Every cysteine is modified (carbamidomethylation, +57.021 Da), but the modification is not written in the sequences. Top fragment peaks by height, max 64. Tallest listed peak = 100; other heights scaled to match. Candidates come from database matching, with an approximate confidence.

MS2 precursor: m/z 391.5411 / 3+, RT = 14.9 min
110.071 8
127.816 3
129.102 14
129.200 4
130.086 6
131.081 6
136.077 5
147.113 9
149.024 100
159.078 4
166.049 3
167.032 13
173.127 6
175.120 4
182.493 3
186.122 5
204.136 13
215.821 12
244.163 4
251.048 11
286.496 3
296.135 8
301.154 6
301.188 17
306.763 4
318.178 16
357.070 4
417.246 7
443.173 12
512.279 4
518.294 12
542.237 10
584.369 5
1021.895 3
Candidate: SAHM(+15.99)VLTVNGK - almost certain
PTMs: oxidation on M4
Elemental formula: C49H85N15O16S
Calculated monoisotopic mass: 1171.6019 Da
Matched intensity: 39%
Backbone bonds with an ion: 9 of 10
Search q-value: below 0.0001
Source protein: Lipoarabinomannan carrier protein LprG (lprG, P9WK45)
Protein positions: 57-67
Precursor neutral mass: 1171.601 Da
Order not shown by the fragments: S1-A2
Interpreted peaks: Imm-H = 110.071, y1-H2O = 129.102, y1-NH3 = 130.086, a2 = 131.081, y1 = 147.113, b2 = 159.078, y2-H2O = 186.122, y2 = 204.136, b3 = 296.135, y3-NH3 = 301.154, y3 = 318.178, y4 = 417.246, b4 = 443.173, y5 = 518.294, b5 = 542.237

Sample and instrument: Sample species: Mycobacterium tuberculosis. Sample conditions: material: cells; medium: Middlebrook 7H9 with OADC; extract: whole-cell lysate, in-gel trypsin digest. Proteolysis was carried out with trypsin. Instrument for these spectra: Q Exactive.